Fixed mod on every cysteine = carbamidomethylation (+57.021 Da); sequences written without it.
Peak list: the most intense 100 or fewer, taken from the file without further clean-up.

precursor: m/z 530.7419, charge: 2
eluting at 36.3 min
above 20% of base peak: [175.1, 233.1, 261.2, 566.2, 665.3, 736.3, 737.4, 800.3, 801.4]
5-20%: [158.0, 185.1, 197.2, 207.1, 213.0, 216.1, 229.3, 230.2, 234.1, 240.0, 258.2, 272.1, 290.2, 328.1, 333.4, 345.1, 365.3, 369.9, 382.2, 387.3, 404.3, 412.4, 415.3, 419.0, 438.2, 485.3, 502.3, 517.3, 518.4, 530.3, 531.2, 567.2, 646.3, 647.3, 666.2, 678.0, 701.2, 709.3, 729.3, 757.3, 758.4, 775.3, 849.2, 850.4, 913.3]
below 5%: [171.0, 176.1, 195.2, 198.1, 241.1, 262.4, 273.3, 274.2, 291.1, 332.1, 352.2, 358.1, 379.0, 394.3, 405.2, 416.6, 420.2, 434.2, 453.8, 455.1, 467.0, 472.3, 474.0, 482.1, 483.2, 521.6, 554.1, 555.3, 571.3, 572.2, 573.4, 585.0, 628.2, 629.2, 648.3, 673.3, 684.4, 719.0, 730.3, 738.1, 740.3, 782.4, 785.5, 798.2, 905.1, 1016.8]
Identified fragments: 175.1 y1+ +R, 290.2 y2+ +D, 566.2 y4+ +M[+15.9949]E, 729.3 y5+ +Y, 365.3 y5++, 800.3 y6+ +A, 261.2 b2+ +FL, 782.4 y6-H2O+, 233.1 a2+, 567.2 y4+ M+1, 730.3 y5+ M+1, 801.4 y6+ M+1
Candidate: FLAYM[+15.9949]EDR
Certainty: 99%
Error: -0.3 ppm | Bonds covered: 5 of 7 | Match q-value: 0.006 | From protein: Chromodomain-helicase-DNA-binding protein 8 (CHD8, Q9HCK8) | Residues: 2353-2360 | Species: Homo sapiens | Neutral mass: 1059.469 Da

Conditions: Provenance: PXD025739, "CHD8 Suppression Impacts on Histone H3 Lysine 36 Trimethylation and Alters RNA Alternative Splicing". The sample is from Homo sapiens. The sample: strain: iPSC-derived neural progenitor line GM8330-8; material: nuclear fraction; treatment: CHD8 immunoprecipitation (antibody NB100-60418, C-terminal); extract: co-immunoprecipitate, in-gel trypsin digest. The protein sample was treated with trypsin for digestion. Instrument used: Orbitrap Fusion. Fragmentation used: HCD. Fragment masses are of low resolution, good to about 0.5 m/z.